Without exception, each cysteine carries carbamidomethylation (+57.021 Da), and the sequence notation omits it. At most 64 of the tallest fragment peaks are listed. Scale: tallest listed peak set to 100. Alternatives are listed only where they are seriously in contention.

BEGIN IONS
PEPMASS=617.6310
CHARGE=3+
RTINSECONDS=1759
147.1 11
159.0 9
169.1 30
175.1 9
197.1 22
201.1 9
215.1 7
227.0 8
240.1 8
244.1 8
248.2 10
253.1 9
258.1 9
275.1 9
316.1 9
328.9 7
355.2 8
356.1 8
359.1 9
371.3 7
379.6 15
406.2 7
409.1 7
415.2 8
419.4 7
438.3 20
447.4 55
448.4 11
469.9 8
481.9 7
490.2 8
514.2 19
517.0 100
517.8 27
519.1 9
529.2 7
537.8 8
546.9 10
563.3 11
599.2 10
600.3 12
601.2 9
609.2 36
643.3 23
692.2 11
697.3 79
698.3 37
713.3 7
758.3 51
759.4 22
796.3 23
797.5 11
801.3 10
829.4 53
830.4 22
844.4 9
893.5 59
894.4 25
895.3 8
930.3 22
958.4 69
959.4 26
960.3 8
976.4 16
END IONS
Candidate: LREDEN[Deamidated]AEPVGTTYQK
Confidence: fairly high, 90%
Mods: deamidation on N6; Chemical formula: C78H123N21O31; Protein: Drebrin (DBN1, Q16643); Position in protein: 150-165; Taxon: Homo sapiens
Fragment annotation: 147.1 y1, 253.1 b2-NH3, 275.1 y2, 379.6 b6²⁺, 415.2 b7²⁺, 438.3 y3, 447.4 y8²⁺, 514.2 b4, 643.3 b5, 697.3 y6, 698.3 y6 isotope, 758.3 b6, 759.4 b6 isotope, 796.3 y7, 797.5 y7 isotope, 801.3 a7, 829.4 b7, 830.4 b7 isotope, 893.5 y8, 894.4 y8 isotope, 958.4 b8, 959.4 b8 isotope

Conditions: The material is from Homo sapiens. Conditions of this sample: strain: iPSC-derived neural progenitor line GM8330-8; material: nuclear fraction; treatment: CHD8 immunoprecipitation (antibody NB100-60417, N-terminal); extract: co-immunoprecipitate, in-gel trypsin digest. The proteins had been digested by trypsin. For these measurements the instrument was Orbitrap Fusion and fragmentation was done by HCD. Low-resolution MS/MS; allow 0.5 m/z on fragment masses.